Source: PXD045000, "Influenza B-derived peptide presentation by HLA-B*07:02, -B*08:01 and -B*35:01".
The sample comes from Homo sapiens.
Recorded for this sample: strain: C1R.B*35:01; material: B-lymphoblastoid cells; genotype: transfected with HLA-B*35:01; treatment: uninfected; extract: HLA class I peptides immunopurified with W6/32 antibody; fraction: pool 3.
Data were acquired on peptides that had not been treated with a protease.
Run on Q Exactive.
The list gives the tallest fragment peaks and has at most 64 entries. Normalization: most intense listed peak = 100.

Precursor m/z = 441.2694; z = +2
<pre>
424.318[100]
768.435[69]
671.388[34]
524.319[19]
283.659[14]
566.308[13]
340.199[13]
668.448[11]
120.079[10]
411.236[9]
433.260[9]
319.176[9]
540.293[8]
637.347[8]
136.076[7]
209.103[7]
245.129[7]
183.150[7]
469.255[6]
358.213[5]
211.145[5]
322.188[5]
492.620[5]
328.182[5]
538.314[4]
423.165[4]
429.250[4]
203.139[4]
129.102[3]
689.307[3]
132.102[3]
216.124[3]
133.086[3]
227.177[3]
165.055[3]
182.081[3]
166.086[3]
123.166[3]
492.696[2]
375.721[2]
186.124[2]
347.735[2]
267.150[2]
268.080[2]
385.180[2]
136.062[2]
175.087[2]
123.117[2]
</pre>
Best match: LPFLAHAL - confident
Elemental formula: C44H68N10O9
Precursor mass error: +8.1 ppm
Explained intensity: 48%
Source protein: Pachytene checkpoint protein 2 homolog (TRIP13, Q15645)
Protein positions: 391-398
Organism: Homo sapiens
Residues the ladder does not order: none
Peak assignments:
<pre>
424.318[100] [none]
768.435[69] [y7]
671.388[34] [y6]
524.319[19] [y5]
283.659[14] [none]
566.308[13] [int. PFLAH]
340.199[13] [y3]
668.448[11] [none]
120.079[10] [immonium F]
411.236[9] [y4]
433.260[9] [none]
319.176[9] [none]
540.293[8] [none]
637.347[8] [int. PFLAHA]
136.076[7] [none]
209.103[7] [none]
245.129[7] [none]
183.150[7] [a2]
469.255[6] [int. FLAH]
358.213[5] [b3]
211.145[5] [b2]
322.188[5] [y3-H2O]
492.620[5] [none]
328.182[5] [none]
538.314[4] [none]
423.165[4] [none]
429.250[4] [int. PFLA]
203.139[4] [y2]
129.102[3] [none]
689.307[3] [none]
132.102[3] [y1]
216.124[3] [none]
133.086[3] [none]
227.177[3] [none]
165.055[3] [none]
182.081[3] [none]
166.086[3] [none]
123.166[3] [none]
492.696[2] [none]
375.721[2] [b7++]
186.124[2] [none]
347.735[2] [none]
267.150[2] [none]
268.080[2] [none]
385.180[2] [none]
136.062[2] [none]
175.087[2] [none]
123.117[2] [none]
</pre>